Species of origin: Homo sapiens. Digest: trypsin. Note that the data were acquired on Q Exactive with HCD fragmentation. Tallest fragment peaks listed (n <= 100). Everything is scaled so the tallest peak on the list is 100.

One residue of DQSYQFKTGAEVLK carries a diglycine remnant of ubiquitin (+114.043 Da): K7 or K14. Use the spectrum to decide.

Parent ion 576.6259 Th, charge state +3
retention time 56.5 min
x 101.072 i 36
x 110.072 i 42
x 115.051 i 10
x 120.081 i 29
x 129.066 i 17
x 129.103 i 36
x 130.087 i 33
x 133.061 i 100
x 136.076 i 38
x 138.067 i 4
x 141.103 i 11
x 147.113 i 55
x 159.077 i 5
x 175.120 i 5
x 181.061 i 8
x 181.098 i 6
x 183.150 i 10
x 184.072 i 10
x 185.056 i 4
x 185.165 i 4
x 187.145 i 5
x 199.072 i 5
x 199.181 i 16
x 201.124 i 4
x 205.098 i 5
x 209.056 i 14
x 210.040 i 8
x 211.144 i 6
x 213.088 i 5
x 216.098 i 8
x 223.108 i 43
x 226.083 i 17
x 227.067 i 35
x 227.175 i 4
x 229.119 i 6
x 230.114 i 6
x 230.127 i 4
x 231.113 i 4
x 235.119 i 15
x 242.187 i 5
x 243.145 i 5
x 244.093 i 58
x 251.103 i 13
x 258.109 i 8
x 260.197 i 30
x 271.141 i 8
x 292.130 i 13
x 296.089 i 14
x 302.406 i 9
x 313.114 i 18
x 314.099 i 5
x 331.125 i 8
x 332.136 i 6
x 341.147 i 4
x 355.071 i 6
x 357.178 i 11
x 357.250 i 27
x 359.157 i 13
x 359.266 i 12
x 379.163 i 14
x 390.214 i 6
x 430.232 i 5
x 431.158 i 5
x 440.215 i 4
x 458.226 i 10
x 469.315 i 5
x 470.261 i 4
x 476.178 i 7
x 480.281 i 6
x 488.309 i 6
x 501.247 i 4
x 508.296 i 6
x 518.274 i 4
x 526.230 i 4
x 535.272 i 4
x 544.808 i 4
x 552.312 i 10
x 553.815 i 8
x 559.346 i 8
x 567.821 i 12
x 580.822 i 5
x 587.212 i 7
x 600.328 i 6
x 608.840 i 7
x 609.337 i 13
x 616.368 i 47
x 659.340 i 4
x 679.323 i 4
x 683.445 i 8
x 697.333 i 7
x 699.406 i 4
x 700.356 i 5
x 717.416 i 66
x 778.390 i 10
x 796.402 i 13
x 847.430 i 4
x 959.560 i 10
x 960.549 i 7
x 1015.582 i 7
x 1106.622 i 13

There is a fit between y1 at 147.113, y6 at 616.368 and y7 at 717.416 and K7, and none between y1 at 147.113, y6 at 616.368 and y7 at 717.416 and K14. DQSYQFK[GG]TGAEVLK, modified at K7.

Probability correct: 99%
Labelled peaks: 101.072 is Imm-Q | 120.081 is Imm-F | 129.066 is internal GA | 129.103 is y1-H2O | 130.087 is y1-NH3 | 136.076 is Imm-Y | 147.113 is y1 | 159.077 is internal TG | 201.124 is internal EV-CO | 216.098 is a2 | 223.108 is internal SY-CO | 226.083 is b2-H2O | 227.067 is b2-NH3 | 229.119 is internal EV | 230.114 is internal TGA | 242.187 is y2-H2O | 244.093 is b2 | 251.103 is internal SY | 258.109 is internal GAE | 260.197 is y2 | 292.130 is internal YQ | 313.114 is b3-H2O | 314.099 is b3-NH3 | 331.125 is b3 | 357.178 is internal GAEV | 359.157 is internal TGAE | 359.266 is y3 | 379.163 is internal QSY | 390.214 is internal FK[GG] | 476.178 is b4-H2O | 480.281 is y8 2+ | 488.309 is y4 | 518.274 is internal QFK[GG] | 526.230 is internal SYQF | 544.808 is y9-H2O 2+ | 553.815 is y9 2+ | 559.346 is y5 | 608.840 is y10-H2O 2+ | 609.337 is y10-NH3 2+ | 616.368 is y6 | 699.406 is y7-H2O | 717.416 is y7 | 959.560 is y8 | 1106.622 is y9
Looks chimeric with: HPDIYAVPIK, 2+, precursor 576.83. Ions: 235.119 is b2 | 357.250 is y3 | 697.333 is b6 | 796.402 is b7 | 1015.582 is y9